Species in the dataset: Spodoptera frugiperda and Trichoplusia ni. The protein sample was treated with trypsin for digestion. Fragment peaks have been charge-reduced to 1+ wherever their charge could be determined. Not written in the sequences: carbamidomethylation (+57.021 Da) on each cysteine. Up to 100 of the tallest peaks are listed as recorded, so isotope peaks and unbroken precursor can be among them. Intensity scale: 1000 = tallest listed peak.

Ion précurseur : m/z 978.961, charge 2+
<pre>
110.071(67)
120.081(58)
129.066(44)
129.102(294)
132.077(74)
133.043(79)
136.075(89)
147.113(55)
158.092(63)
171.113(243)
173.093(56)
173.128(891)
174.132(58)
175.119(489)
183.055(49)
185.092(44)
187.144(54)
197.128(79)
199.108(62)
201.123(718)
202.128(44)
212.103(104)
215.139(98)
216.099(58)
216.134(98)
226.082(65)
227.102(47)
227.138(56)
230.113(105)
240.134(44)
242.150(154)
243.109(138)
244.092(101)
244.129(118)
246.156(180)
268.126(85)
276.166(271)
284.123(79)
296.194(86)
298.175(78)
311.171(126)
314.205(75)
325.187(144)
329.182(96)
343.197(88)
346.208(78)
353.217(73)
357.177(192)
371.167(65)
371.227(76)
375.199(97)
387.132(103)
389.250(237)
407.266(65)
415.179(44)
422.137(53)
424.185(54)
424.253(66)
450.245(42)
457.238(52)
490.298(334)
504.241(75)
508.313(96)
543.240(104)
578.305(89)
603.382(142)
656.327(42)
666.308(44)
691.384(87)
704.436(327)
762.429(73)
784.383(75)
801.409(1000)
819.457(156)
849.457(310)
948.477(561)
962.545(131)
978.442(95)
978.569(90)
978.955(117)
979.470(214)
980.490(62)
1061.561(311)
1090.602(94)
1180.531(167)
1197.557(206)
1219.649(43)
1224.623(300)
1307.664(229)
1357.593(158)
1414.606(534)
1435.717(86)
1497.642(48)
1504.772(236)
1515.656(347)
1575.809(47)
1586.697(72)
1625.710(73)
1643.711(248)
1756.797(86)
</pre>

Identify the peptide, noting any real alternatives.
{"TVLGATGCW[Dioxidation]CDTLTLTR": "90%"}

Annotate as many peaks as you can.
175.119 y1; 276.166 y2; 389.250 y3; 490.298 y4; 603.382 y5; 704.436 y6; 819.457 y7; 1197.557 y9; 1357.593 y10; 1414.606 y11; 1515.656 y12; 1586.697 y13; 1643.711 y14; 1756.797 y15; 201.123 b2; 314.205 b3; 371.227 b4; 158.092 y1-NH3; 1180.531 y9-NH3; 1497.642 y12-H2O; 1625.710 y14-H2O; 296.194 b3-H2O; 353.217 b4-H2O; 424.253 b5-H2O; 173.128 a2; 978.955 prec++; 129.066 int. GA; 171.113 int. LG; 173.093 int. AT; 187.144 int. TL-CO; 197.128 int. TL-H2O; 212.103 int. GAT-H2O; 215.139 int. TL; 230.113 int. GAT; 242.150 int. LGA; 343.197 int. LGAT; 133.043 imm C(cam); 174.132 a2 isotope; 202.128 b2 isotope